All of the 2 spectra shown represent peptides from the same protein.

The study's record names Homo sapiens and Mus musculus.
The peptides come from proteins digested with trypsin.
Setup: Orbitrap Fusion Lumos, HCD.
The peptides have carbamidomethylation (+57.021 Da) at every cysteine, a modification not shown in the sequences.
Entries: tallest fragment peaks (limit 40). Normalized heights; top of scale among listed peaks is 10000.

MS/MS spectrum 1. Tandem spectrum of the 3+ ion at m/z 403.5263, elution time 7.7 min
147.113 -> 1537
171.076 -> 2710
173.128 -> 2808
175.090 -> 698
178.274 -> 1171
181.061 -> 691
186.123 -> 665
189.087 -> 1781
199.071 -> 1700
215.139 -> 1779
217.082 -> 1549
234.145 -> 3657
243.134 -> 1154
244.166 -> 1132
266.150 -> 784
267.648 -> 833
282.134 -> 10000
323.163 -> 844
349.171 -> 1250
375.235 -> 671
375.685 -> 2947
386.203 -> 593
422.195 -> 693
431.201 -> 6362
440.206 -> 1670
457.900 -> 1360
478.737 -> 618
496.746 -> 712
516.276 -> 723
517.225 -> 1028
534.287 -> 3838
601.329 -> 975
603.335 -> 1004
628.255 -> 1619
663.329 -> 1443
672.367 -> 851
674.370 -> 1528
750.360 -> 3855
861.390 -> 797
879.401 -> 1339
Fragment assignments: 147.11 -> y1, 234.15 -> y2, 349.17 -> y3, 175.09 -> y3^2, 534.29 -> y5, 267.65 -> y5^2, 663.33 -> y6, 750.36 -> y7, 375.69 -> y7^2, 879.40 -> y8, 440.21 -> y8^2, 496.75 -> y9^2, 217.08 -> b2, 516.28 -> y5-H2O, 323.16 -> y6-H2O^2, 861.39 -> y8-H2O, 431.20 -> y8-H2O^2, 199.07 -> b2-H2O, 189.09 -> a2, 186.12 -> internal GK, 215.14 -> internal LE-CO, 243.13 -> internal LE
Hits:
  ESLESEGKN[+0.9840]SK, probability 0.99

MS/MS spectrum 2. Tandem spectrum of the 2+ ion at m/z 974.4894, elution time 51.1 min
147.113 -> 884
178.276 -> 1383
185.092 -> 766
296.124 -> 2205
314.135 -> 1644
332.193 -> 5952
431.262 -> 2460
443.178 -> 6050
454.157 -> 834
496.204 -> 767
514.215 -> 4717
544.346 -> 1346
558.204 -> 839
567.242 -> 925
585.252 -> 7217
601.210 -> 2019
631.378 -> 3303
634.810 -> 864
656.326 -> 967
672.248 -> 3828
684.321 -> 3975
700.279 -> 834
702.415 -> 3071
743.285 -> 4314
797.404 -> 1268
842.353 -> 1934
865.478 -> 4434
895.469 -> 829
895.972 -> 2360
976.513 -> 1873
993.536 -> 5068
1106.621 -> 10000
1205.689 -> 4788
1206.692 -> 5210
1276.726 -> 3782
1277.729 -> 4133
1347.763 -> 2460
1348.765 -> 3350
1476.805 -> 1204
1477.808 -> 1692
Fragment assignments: 147.11 -> y1, 332.19 -> y3, 431.26 -> y4, 544.35 -> y5, 631.38 -> y6, 702.42 -> y7, 865.48 -> y8, 993.54 -> y9, 1106.62 -> y10, 1205.69 -> y11, 1276.73 -> y12, 1347.76 -> y13, 1476.81 -> y14, 895.47 -> y17^2, 601.21 -> b5, 672.25 -> b6, 743.29 -> b7, 842.35 -> b8, 976.51 -> y9-NH3, 454.16 -> b4-H2O, 185.09 -> internal PS, 296.12 -> internal PSE-H2O, 314.14 -> internal PSE, 443.18 -> internal PSEE, 514.22 -> internal PSEEA, 585.25 -> internal PSEEAA, 1206.69 -> y11+i, 1277.73 -> y12+i, 1348.77 -> y13+i, 1477.81 -> y14+i
Hits:
  [+43.0058]-DPSEEAAVLQYASLVGQK, probability 0.85

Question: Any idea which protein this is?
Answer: Arginyl-tRNA--protein transferase 1 (ATE1, O95260, Homo sapiens).

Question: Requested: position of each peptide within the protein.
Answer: ESLESEGKNSK (149-159), DPSEEAAVLQYASLVGQK (491-508).

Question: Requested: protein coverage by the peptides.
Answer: 29 out of 518 residues (6%).